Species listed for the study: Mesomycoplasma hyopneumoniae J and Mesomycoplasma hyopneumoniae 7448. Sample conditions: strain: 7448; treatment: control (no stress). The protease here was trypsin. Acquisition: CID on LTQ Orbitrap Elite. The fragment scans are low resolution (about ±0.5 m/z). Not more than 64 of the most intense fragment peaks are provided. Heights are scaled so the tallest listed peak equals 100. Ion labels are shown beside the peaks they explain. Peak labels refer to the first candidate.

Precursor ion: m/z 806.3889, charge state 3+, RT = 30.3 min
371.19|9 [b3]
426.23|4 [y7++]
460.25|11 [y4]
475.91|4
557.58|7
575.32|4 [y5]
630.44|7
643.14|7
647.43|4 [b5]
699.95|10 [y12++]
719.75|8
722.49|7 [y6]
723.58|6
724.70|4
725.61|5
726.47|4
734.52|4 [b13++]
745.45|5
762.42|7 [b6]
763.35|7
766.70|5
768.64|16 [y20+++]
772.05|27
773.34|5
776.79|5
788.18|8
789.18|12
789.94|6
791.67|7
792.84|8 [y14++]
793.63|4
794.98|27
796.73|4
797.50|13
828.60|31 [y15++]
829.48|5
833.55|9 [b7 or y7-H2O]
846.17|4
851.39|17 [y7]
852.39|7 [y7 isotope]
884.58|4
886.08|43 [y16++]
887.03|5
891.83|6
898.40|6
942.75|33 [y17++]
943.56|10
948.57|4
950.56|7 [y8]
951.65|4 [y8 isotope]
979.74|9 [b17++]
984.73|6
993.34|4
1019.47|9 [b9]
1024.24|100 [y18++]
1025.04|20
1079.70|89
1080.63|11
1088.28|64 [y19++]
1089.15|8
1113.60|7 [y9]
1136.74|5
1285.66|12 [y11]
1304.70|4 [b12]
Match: NKQYIDAGEIGDYVEFDKQGK (confidence 99%)
Modifications: none | Calculated mass: 2416.1547 Da | Precursor error: -4.1 ppm | Share of listed intensity explained: 54% | Protein match: Putative p76 membrane protein (MHJ_0494, Q4A9J1) | Organism: Mesomycoplasma hyopneumoniae | Neutral mass: 2416.145 Da